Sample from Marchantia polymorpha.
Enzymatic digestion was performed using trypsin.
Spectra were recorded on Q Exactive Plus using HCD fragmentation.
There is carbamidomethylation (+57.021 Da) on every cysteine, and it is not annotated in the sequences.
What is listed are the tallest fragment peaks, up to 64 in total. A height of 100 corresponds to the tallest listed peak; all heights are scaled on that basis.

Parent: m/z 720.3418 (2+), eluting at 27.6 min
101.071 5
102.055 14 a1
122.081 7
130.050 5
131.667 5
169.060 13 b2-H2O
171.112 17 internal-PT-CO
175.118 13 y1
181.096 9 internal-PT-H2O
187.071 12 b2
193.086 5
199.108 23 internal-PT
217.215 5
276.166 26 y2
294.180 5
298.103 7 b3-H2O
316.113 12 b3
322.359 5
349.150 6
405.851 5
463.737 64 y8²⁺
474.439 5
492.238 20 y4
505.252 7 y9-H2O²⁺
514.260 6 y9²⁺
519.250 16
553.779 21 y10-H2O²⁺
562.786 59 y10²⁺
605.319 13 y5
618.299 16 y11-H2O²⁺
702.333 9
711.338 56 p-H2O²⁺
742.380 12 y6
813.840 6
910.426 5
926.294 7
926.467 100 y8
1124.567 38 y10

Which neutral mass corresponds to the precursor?
1438.669 Da, where the mass equals 2 times (m/z − 1.00728).

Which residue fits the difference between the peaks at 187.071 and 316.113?
The step is 129.042; glutamate (E) has residue mass 129.043 and matches it.

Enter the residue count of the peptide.
13 amino acid residues.

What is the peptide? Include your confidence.
EGEPTPSHLSETR (confidence 0.99)

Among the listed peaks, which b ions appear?
b2 and b3.